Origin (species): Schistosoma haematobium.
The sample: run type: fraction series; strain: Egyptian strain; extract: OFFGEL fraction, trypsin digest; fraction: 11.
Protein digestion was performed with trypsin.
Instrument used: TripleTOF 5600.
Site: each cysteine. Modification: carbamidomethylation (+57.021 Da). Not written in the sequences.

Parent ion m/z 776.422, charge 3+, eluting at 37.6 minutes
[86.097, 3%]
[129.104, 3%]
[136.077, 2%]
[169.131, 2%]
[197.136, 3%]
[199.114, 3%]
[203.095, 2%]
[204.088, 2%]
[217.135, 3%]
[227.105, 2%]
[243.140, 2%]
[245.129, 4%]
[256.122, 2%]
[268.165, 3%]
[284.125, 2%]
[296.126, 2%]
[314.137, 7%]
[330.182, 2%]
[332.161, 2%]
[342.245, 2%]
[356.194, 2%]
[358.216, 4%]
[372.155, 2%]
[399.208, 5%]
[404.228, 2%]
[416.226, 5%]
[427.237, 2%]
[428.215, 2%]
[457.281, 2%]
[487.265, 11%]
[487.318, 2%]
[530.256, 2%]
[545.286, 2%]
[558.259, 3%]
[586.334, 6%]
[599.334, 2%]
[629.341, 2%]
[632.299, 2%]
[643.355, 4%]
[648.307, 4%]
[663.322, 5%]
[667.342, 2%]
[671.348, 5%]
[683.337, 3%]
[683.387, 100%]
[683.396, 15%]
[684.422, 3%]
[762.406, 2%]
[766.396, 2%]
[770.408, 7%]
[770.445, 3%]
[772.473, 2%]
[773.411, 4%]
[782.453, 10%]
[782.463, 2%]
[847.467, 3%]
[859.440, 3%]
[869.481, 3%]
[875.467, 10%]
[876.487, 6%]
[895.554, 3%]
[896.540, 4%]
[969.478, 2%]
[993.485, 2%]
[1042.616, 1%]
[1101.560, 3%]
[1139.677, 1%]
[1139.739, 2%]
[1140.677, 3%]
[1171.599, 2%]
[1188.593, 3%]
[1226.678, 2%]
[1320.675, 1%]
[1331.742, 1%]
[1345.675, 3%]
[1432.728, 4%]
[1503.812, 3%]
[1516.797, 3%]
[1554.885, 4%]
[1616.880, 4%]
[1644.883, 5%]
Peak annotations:
y4: 416.226
y5: 487.265
y6: 586.334
y7: 683.387
y8: 782.453
y9: 895.554
y10: 1042.616
y11: 1139.677
y12: 1226.678
b8: 875.467
b10: 1101.560
b11: 1188.593
b13: 1432.728
b14(2+): 773.411
b15: 1644.883
y4-NH3: 399.208
a8: 847.467
a15: 1616.880
p-H2O(3+): 770.408
int PF-CO: 217.135
int PE: 227.105
int PF: 245.129
int PVA: 268.165
int PES-H2O: 296.126
int PES: 314.137
int SPF: 332.161
int PFL: 358.216
int GGQE: 372.155
int GQEI: 428.215
int PFLV: 457.281
int PESPF: 558.259
int PESPFL: 671.348
imm(L/I): 86.097
imm(Y): 136.077
Shortlist:
1. VKYGGQEIPESPFLVPVAPSGR (confidence 90%)
Molecular formula: C107H167N27O31
Backbone bonds with an ion: 10 of 21
Precursor neutral mass: 2326.244 Da